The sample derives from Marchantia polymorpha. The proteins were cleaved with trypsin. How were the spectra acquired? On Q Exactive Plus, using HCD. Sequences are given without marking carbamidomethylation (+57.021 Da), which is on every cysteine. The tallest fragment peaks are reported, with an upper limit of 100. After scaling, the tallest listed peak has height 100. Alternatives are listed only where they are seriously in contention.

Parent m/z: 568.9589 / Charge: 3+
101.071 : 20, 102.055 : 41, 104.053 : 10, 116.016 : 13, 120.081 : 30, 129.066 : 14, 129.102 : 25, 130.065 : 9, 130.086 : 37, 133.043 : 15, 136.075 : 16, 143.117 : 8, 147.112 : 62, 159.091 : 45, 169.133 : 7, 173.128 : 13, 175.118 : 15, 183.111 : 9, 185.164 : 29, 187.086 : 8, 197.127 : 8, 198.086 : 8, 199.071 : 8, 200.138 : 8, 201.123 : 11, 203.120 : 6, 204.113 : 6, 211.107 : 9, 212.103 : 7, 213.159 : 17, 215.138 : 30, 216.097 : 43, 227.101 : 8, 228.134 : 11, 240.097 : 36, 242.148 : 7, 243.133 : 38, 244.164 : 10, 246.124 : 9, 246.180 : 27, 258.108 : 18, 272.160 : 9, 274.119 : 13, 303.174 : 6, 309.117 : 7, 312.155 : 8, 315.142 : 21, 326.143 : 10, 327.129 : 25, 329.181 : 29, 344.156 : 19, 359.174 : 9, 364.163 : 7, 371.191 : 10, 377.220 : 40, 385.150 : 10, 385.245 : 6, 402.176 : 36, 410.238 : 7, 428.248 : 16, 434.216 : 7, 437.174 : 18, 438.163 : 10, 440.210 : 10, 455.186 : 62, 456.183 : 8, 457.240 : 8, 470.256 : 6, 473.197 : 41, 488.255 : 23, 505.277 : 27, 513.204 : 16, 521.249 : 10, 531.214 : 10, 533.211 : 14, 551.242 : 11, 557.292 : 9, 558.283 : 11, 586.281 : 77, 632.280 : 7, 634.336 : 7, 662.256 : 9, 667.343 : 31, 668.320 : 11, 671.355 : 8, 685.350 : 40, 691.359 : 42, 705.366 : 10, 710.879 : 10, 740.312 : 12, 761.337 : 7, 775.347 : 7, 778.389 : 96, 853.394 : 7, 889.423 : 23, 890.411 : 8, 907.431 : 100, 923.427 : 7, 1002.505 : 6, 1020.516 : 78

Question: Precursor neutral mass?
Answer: In daltons, 1703.855, from (m/z − 1.00728) × 3.

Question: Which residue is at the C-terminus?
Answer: That is lysine (K).

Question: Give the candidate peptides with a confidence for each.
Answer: EQSQLVIESWQMVK
Est. probability: 99%

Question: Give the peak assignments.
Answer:
y1+	147.112
y2+	246.180
y3+	377.220
y4+	505.277
y5+	691.359
y6+	778.389
y7+	907.431
y8+	1020.516
b2+	258.108
b4+	473.197
b5+	586.281
b6+	685.350
y1-H2O+	129.102
y1-NH3+	130.086
y4-NH3+	488.255
y7-H2O+	889.423
y7-NH3+	890.411
y8-H2O+	1002.505
b2-H2O+	240.097
b3-H2O+	327.129
b4-H2O+	455.186
b6-H2O+	667.343
b6-NH3+	668.320
a1+	102.055
a5+	558.283
LV-CO internal	185.164
QS-H2O internal	198.086
LV internal	213.159
IE-CO internal	215.138
QS internal	216.097
QL internal	242.148
IE internal	243.133
SW-CO internal	246.124
SW internal	274.119
WQ internal	315.142
QSQ-H2O internal	326.143
SQL internal	329.181
QSQ internal	344.156
QMV internal	359.174
SWQ internal	402.176
SQLV internal	428.248
QSQL internal	457.240
ESWQ internal	531.214
imm Q	101.071
imm M	104.053
imm W	159.091